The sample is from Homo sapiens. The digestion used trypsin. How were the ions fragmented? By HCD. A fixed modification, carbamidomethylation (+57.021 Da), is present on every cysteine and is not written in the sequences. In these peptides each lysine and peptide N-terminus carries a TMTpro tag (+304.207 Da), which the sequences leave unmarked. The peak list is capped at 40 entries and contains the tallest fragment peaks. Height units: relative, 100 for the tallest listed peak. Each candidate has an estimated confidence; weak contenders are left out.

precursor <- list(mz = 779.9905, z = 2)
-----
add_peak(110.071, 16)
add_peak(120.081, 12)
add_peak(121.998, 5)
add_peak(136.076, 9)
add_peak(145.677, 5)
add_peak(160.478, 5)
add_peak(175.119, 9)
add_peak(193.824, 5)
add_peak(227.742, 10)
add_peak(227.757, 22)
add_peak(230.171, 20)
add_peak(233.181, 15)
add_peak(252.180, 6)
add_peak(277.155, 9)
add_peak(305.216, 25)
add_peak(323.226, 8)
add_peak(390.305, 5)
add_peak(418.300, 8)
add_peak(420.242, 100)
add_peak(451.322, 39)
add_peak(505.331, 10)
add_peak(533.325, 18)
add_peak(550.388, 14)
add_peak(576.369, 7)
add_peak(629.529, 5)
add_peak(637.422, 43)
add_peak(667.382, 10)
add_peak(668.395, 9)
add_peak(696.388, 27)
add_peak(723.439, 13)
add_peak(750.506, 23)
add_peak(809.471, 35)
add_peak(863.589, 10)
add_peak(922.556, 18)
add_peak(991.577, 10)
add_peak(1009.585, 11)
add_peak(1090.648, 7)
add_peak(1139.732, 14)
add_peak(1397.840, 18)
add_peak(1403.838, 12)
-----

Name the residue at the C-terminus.
Lysine, i.e. K.

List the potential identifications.
N[Deamidated]LYIISVK
Certainty: confident, 99%
Runners-up: n/a

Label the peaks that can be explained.
136.076 -> Y immonium; 277.155 -> int LY; 305.216 -> cleaved tag; 420.242 -> b1; 451.322 -> y1; 505.331 -> a2; 533.325 -> b2; 550.388 -> y2; 637.422 -> y3; 668.395 -> a3; 696.388 -> b3; 750.506 -> y4; 809.471 -> b4; 863.589 -> y5; 922.556 -> b5; 991.577 -> b6-H2O; 1009.585 -> b6; 1090.648 -> b7-H2O; 1139.732 -> y7

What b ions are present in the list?
b1, b2, b3, b4, b5 and b6.

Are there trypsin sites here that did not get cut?
No, none.

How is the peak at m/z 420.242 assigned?
That peak, m/z 420.242, is b1: the first residue (N), charge 1+.

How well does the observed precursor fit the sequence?
From the calculated m/z, 779.9886, an error of +2.4 ppm follows.